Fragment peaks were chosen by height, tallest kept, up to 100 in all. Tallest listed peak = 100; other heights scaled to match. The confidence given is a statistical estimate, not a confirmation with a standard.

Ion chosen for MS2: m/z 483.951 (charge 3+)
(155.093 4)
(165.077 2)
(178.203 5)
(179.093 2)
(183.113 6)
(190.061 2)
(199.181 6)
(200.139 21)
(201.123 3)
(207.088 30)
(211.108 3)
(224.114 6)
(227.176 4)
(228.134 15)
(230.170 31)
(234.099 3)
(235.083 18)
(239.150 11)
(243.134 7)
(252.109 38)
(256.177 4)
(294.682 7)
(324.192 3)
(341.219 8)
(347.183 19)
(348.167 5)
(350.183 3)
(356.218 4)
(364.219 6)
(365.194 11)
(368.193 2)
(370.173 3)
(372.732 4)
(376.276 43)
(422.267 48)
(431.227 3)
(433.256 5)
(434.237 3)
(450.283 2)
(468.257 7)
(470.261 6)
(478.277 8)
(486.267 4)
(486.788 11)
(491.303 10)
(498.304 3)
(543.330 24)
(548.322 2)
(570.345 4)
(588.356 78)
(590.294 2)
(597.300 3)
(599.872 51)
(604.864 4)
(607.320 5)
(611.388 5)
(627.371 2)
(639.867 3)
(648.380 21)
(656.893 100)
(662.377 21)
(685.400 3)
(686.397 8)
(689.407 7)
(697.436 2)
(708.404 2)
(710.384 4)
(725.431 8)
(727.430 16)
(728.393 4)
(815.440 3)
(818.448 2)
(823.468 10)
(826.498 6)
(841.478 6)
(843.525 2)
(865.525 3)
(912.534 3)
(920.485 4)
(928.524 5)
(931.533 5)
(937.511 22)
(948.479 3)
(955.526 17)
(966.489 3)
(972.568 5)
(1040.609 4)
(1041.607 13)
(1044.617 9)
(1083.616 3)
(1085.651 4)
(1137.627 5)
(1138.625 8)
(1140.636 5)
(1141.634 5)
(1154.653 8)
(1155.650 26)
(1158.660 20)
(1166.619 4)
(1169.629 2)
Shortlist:
  HNLIEVRPDK[TMT6plex] (near certain)
Modifications: a TMT 6/10/11-plex tag on K10 | Molecular formula: C61[13C]4H109N18[15N]O18 | Monoisotopic mass: 1448.8303 Da | Bonds covered: 9 of 9 | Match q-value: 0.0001 | Organism: Mus musculus | Residues the ladder does not order: none
Fragment assignments:
mz,ion
376.276,y1
491.303,y2
588.356,y3
294.682,y3^2
372.732,y4^2
843.525,y5
422.267,y5^2
972.568,y6
486.788,y6^2
1085.651,y7
543.330,y7^2
599.872,y8^2
656.893,y9^2
252.109,b2
365.194,b3
478.277,b4
607.320,b5
570.345,y3-18
727.430,y4-17
364.219,y4-17^2
826.498,y5-17
648.380,y9-17^2
234.099,b2-18
235.083,b2-17
347.183,b3-18
348.167,b3-17
590.294,b5-17
224.114,a2
450.283,a4
199.181,LI-28 internal
200.139,NL-28 internal
227.176,LI internal
228.134,NL internal
243.134,IE internal
256.177,VR internal
341.219,NLI internal
356.218,LIE internal
468.257,VRPD internal
470.261,NLIE internal
498.304,IEVR internal
230.170,cleaved tag

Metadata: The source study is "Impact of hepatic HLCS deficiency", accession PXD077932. Source organism: Mus musculus. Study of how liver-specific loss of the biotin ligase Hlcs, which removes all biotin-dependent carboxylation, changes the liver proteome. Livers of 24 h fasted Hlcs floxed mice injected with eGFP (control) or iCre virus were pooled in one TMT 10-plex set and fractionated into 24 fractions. The sample: run type: fraction series; material: liver; genotype: Hlcs floxed; time: 24 h fasted; tmt mix: eGFP-injected control and iCre-injected Hlcs liver knockout; fraction: 19. Digestion was done with trypsin. Precursors were fragmented using HCD; instrument: Orbitrap Fusion Lumos.